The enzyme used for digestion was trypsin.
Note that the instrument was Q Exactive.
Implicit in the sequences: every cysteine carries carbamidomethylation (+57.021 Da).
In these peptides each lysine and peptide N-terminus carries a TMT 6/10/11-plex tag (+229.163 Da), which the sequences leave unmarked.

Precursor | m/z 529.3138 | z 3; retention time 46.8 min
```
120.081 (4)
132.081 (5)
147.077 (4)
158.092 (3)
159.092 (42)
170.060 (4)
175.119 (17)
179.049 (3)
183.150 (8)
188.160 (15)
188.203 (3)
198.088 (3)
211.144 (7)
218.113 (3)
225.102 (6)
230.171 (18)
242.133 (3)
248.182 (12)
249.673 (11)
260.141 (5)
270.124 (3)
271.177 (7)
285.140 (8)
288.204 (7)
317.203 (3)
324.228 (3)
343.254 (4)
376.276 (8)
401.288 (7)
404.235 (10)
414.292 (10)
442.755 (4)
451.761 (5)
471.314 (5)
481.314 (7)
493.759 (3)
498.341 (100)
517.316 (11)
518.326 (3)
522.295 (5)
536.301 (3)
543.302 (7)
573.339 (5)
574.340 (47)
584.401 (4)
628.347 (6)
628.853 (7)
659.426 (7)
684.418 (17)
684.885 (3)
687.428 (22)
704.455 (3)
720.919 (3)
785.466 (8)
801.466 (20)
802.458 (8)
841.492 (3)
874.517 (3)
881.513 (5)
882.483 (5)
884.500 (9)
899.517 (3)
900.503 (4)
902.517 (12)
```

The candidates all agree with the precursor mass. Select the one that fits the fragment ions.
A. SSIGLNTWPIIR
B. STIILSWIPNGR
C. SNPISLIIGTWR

A
b and y ions matched in the spectrum: 15 for A, 2 for B and 4 for C.

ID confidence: very strong
Peak identities: y1 +R at 175.12, y2 +I at 288.20, y3 +I at 401.29, y4 +P at 498.34, y4²⁺ at 249.67, y5 +W at 684.42, y6 +T at 785.47, y7 +N at 899.52, b1 +S at 317.20, b2 +S at 404.24, b3 +I at 517.32, b4 +G at 574.34, b5 +L at 687.43, b6 +N at 801.47, b7 +T at 902.52, y1-NH3 at 158.09, y2-NH3 at 271.18, y4-NH3 at 481.31, y7-H2O at 881.51, y7-NH3 at 882.48, b7-H2O at 884.50, a5 at 659.43, a7 at 874.52, internal PI-CO at 183.15, internal PI at 211.14, internal PII at 324.23, W immonium at 159.09, cleaved tag at 230.17